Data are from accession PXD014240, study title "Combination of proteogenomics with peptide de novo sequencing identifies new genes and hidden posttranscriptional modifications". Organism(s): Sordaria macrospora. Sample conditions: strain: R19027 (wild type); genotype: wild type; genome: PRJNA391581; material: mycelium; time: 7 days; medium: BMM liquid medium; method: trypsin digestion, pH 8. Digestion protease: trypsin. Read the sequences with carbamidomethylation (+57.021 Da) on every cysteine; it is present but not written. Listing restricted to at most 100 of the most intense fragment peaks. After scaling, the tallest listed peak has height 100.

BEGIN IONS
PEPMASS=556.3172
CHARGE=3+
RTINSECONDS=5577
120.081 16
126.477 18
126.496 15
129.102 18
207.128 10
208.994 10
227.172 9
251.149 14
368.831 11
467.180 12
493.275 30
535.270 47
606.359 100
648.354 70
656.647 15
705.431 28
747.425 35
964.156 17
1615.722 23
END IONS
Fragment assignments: {"y5": 535.270, "y6": 648.354, "y7": 747.425, "b2": 251.149, "b4": 493.275, "b5": 606.359, "b6": 705.431, "y1-H2O": 129.102, "internal-IL": 227.172}
Rank 1: HILELVSQVLSEATK, 99%
Molecular formula: C74H127N19O24
Backbone bonds with an ion: 7 of 14
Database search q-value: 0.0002
From protein: Protein required for cell viability (SMACR_02355, A0A8S9A0J6)
Protein positions: 411-425